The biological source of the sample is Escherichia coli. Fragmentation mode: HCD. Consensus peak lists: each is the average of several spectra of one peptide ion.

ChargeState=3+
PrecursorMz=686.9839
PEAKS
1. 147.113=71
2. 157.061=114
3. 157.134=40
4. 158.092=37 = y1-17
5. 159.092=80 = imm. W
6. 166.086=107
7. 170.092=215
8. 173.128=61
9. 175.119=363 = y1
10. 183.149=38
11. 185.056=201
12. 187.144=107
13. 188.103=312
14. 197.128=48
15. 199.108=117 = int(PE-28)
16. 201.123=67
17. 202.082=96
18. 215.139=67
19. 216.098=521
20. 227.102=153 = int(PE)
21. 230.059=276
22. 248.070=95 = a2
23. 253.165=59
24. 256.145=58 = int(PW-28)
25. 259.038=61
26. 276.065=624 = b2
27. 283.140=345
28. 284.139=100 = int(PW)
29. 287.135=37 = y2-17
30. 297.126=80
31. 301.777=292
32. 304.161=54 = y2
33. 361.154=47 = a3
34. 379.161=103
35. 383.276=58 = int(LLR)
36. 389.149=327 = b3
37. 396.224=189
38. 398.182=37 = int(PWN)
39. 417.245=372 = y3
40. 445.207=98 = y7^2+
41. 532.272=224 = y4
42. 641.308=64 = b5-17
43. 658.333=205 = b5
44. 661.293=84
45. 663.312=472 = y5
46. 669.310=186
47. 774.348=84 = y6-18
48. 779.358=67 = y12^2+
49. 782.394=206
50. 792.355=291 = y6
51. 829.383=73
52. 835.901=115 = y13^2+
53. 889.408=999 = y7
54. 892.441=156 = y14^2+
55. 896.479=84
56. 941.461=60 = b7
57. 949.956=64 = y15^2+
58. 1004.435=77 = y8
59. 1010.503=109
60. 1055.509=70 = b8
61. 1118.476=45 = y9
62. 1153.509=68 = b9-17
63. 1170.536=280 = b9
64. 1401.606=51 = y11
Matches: {"C[Carbamidomethyl]DLLRPWNDPEMDIER": 0.99}
Modifications: carbamidomethylation on C1
Theoretical neutral mass: 2057.9299 Da
Species: Escherichia coli
Order taken from the database: P6-W7